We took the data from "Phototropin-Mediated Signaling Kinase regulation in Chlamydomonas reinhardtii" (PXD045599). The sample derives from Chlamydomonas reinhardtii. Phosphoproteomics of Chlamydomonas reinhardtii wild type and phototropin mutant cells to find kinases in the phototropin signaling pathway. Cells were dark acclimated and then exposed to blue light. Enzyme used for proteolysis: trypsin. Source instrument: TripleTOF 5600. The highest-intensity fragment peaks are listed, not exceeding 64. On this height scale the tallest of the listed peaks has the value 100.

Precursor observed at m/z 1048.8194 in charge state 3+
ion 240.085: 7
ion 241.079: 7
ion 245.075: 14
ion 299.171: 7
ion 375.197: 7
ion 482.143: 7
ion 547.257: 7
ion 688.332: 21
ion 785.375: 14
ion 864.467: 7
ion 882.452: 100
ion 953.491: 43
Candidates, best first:
1) NALYDGEDDNEIEDIEEQVAPPPTDAER [toss-up, 60%]
Observed mass: 3143.436 Da
Marked peaks:
375.197	y3
688.332	y6
785.375	y7
299.171	b3